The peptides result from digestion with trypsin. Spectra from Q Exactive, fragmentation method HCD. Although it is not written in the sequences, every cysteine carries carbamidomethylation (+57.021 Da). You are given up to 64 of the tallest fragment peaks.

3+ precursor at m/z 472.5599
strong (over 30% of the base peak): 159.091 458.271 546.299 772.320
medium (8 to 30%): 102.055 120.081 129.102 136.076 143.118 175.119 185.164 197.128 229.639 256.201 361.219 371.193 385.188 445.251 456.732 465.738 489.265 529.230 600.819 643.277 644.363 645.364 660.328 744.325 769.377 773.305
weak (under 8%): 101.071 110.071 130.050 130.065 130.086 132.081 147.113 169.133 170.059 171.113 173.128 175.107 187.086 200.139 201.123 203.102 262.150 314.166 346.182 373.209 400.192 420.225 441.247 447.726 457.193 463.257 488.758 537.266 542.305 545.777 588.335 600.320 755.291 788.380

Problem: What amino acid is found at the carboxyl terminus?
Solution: R (arginine).

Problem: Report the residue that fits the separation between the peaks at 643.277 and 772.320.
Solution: The match is glutamate (E): gap 129.043, residue mass 129.043.

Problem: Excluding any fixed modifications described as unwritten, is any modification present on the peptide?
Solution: No modifications to list.

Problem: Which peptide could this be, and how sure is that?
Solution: RNEENEWPVSR
Conf.: 99%

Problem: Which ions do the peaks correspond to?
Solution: 175.119 y1 +R, 262.150 y2 +S, 361.219 y3 +V, 458.271 y4 +P, 229.639 y4^2, 400.192 b3 +RNE, 529.230 b4 +E, 643.277 b5 +N, 772.320 b6 +E, 441.247 y4-NH3, 314.166 y5-NH3^2, 755.291 b6-NH3, 744.325 a6, 169.133 internal PV-CO, 197.128 internal PV, 102.055 imm(E), 159.091 imm(W)

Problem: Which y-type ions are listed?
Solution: y1, y2, y3 and y4.

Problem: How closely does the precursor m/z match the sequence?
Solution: Using the theoretical m/z of 472.5603, one obtains an error of -0.8 ppm.

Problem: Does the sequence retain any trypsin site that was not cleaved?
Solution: missed=1; after R1.

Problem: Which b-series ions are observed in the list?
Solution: b3, b4, b5 and b6.